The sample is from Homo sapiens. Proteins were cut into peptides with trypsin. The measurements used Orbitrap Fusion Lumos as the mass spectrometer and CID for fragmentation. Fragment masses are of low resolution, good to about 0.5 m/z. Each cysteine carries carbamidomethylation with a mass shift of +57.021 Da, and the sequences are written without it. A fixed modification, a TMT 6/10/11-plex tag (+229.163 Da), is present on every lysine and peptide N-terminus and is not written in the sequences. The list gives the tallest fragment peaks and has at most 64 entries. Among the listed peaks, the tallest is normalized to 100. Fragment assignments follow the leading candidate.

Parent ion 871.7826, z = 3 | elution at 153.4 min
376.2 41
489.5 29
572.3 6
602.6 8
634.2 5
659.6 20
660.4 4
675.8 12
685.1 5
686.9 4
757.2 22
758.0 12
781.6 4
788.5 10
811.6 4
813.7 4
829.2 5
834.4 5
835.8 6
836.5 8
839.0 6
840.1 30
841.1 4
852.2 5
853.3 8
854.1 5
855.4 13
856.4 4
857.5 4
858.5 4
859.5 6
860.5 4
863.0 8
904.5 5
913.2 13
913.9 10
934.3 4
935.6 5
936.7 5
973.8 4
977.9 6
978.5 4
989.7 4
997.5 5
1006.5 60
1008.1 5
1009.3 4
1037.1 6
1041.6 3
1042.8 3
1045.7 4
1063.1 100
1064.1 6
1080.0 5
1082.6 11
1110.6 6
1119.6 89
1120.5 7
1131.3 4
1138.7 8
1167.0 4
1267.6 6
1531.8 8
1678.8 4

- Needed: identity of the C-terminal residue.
  Residue: lysine (K).

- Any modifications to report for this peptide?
  No.

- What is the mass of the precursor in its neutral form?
  2612.326 Da. Working: subtract the proton mass 1.00728 from the m/z, then multiply by 3.

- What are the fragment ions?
  y1 376.2; y2 489.5; y3 602.6; y4 659.6; y4 isotope 660.4; b10-H2O²⁺ 675.8; b10²⁺ 685.1; b5 781.6; y5 788.5; b12²⁺ 840.1; b13-H2O²⁺ 904.5; b13²⁺ 913.9; y6 935.6; b15²⁺ 1006.5; y15²⁺ or b16²⁺ 1063.1; y7 1082.6; b17²⁺ 1119.6; b8 1138.7; b9 1267.6; b11 1531.8; b12 1678.8

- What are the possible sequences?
  TASYEEEVETYFFEGLLK
Confidence: secure, 99%

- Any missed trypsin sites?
  No missed cleavages.

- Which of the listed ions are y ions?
  y1, y2, y3, y4, y5, y6 and y7.

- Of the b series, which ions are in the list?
  b5, b8, b9, b10, b11, b12, b13, b15 and b17.